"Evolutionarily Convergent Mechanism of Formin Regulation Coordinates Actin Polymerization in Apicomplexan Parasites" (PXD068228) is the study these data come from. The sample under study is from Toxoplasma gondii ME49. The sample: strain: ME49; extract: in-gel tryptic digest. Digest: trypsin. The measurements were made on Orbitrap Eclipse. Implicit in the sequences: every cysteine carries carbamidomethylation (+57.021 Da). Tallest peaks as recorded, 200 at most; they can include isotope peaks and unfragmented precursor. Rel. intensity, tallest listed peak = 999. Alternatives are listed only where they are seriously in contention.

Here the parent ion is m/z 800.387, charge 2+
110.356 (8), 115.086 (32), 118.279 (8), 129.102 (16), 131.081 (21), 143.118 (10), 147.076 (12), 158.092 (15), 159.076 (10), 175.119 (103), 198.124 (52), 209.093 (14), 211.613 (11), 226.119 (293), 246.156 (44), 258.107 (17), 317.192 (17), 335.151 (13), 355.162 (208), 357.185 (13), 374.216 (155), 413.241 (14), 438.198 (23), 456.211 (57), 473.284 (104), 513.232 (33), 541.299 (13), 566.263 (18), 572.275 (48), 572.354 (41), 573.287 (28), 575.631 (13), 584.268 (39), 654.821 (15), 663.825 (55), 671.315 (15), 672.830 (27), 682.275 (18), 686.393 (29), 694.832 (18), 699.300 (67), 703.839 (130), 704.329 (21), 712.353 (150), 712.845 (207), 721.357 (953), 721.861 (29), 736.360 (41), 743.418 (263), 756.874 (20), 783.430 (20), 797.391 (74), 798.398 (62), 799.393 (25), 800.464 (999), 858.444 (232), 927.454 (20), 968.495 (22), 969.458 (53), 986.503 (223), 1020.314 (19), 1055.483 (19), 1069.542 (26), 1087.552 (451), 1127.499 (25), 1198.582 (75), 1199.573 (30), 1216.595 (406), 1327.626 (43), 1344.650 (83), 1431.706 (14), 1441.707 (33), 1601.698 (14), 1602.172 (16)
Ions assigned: 175.119 y1 +R | 246.156 y2 +A | 317.192 y3 +A | 374.216 y4 +G | 473.284 y5 +V | 572.354 y6 +V | 686.393 y7 +N | 743.418 y8 +G | 858.444 y9 +D | 986.503 y10 +Q | 1087.552 y11 +T | 1216.595 y12 +E | 1344.650 y13 +Q | 672.830 y13(2+) | 1441.707 y14 +P | 721.357 y14(2+) | 756.874 y15(2+) +A | 159.076 b2 +SA | 513.232 b5 +PQE | 1127.499 b11 | 158.092 y1-NH3 | 357.185 y4-NH3 | 968.495 y10-H2O | 1069.542 y11-H2O | 1198.582 y12-H2O | 1327.626 y13-NH3 | 663.825 y13-H2O(2+) | 712.353 y14-H2O(2+) | 712.845 y14-NH3(2+) | 131.081 a2 | 198.124 int(PQ-CO) | 226.119 int(PQ) | 258.107 int(QE) | 355.162 int(PQE) | 456.211 int(PQET) | 584.268 int(PQETQ) | 699.300 int(PQETQD) | 721.861 y14(2+) M+1
Leading candidate: SAPQETQDGNVVGAAR, probability 0.99
Theoretical neutral mass: 1598.7649 Da; Protein: Nucleolar 12, 25 kDa protein (TGME49_216435, A0A125YYC6); Species: Toxoplasma gondii; Neutral mass: 1598.759 Da; Stretches of unproven order: none